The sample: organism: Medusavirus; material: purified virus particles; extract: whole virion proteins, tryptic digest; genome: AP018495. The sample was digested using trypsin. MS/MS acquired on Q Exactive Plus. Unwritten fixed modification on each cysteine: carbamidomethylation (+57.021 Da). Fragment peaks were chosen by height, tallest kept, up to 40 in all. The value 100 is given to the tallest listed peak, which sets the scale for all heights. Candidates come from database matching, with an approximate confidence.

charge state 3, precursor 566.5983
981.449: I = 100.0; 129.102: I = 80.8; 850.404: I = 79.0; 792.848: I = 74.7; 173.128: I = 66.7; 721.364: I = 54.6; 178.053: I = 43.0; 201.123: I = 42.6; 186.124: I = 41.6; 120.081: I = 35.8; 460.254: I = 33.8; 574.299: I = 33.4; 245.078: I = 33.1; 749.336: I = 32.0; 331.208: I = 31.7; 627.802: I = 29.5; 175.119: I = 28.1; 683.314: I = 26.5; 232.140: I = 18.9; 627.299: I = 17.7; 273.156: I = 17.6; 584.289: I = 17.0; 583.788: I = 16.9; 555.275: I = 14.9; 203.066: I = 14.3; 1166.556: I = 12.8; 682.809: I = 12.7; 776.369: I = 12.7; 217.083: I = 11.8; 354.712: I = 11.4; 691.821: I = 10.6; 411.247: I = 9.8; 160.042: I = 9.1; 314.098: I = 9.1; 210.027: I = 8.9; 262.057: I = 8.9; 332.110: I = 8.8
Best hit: LSDESGKMEFNEVGR (confidence 99%)
Modified residues: none
Precursor error: +0.2 ppm
Backbone bonds with an ion: 14 of 14
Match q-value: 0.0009
Measured neutral mass: 1696.773 Da
Residues the ladder does not order: none
Fragment matches: immonium F = 120.08, a2 = 173.13, y1 = 175.12, int GK = 186.12, b2 = 201.12, int SD = 203.07, int ES = 217.08, y2 = 232.14, int DE = 245.08, int SGK = 273.16, int SDE-H2O = 314.10, y3 = 331.21, int SDE = 332.11, y4 = 460.25, y9(2+) = 555.28, y5 = 574.30, y10(2+) = 583.79, y10(2+) M+1 = 584.29, y11(2+) = 627.30, y12-H2O(2+) = 682.81, y12-NH3(2+) = 683.31, y12(2+) = 691.82, y6 = 721.36, y13(2+) = 749.34, y14(2+) = 792.85, y7 = 850.40, y8 = 981.45, y10 = 1166.56